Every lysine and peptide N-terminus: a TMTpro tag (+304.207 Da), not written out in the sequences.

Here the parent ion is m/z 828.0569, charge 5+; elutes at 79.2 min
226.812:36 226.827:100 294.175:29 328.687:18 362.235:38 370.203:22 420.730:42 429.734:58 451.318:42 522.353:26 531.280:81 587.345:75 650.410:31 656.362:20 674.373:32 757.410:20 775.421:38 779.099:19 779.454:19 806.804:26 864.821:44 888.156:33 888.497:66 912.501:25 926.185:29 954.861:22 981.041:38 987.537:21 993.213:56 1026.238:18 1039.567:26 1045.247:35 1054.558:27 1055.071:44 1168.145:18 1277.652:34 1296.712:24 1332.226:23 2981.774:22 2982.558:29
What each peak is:
ion	m/z
y1	451.318
y2	522.353
y4	650.410
y5	779.454
y10	1277.652
y12^2	912.501
y13^2	981.041
y14^2	1054.558
y20^3	888.156
y22^3	954.861
b1	362.235
b3	587.345
b4	674.373
b5	775.421
b4-H2O	656.362
b5-H2O	757.410
y20^3 M+1	888.497
Match: GPQSTTQGVNSLAGSILLFHNKPGDQTEGAAK [90%]
Modified residues: only the fixed ones
Molecular formula: C162[13C]21H298N44[15N]6O57
Theoretical neutral mass: 4135.2484 Da
Cleavages seen: 14 of 31
Neutral mass: 4135.248 Da

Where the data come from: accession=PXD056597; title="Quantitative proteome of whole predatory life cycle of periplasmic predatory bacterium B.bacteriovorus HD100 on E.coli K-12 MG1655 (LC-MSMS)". The analysed material came from Bdellovibrio bacteriovorus HD100. Experimental condition: strain: HD100 and K-12 MG1655; material: cell pellet; genotype: wild type; medium: Ca/HEPES buffer. Protease for the digest: trypsin. The mass spectrometer was Orbitrap Fusion Lumos.